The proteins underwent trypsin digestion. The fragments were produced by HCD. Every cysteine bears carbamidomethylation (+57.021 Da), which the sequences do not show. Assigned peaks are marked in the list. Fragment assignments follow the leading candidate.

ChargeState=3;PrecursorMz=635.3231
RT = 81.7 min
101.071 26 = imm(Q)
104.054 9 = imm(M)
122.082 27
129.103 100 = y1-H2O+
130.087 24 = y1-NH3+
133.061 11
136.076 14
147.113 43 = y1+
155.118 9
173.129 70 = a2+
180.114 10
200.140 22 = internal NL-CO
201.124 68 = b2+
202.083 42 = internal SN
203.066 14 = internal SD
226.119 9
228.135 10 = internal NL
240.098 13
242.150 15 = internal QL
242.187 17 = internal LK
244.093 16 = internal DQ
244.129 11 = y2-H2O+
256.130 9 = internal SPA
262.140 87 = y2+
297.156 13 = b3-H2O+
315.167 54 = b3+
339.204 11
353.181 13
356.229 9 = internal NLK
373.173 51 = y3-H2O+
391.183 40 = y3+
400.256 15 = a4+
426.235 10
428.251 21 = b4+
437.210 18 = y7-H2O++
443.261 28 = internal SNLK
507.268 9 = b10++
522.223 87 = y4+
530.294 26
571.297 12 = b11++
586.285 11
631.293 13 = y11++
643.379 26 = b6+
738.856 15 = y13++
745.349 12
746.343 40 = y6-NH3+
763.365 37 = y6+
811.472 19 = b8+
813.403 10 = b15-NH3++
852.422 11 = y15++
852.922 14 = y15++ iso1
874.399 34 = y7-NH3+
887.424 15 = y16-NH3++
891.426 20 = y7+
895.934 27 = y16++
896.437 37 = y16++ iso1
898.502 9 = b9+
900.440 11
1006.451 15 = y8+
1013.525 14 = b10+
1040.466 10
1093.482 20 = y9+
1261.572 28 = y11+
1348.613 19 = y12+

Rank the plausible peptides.
* ISNLKSPASDQQLMEDK - 0.99

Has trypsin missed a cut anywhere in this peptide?
The number of missed sites is 1: after K5.

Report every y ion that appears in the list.
y1, y2, y3, y4, y6, y7, y8, y9, y11, y12, y13, y15 and y16.